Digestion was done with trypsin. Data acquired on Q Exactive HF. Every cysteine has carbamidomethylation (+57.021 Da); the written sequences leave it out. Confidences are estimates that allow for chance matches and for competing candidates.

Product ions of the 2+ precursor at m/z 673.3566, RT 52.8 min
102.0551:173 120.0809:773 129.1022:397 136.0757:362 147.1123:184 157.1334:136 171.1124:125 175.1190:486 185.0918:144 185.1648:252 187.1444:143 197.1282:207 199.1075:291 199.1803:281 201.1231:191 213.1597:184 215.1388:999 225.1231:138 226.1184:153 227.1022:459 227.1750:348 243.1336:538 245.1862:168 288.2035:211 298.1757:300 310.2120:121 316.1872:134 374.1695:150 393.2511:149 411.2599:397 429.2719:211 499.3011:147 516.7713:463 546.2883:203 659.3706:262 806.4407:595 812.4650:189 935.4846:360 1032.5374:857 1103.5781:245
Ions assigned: 175.1190: y1; 288.2035: y2; 546.2883: y4; 659.3706: y5; 806.4407: y6; 935.4846: y7; 1032.5374: y8; 516.7713: y8^2+; 1103.5781: y9; 243.1336: b2; 225.1231: b2-H2O; 102.0551: a1; 215.1388: a2; 199.1075: int. PE-CO; 227.1022: int. PE; 374.1695: int. PEF; 120.0809: F immonium
Match: ELAPEFLEELR [very high, 99%]
PTMs: none
Explained intensity: 59%
Cleavages seen: 8 of 10
Precursor neutral mass: 1344.699 Da
Stretches of unproven order: E1-L2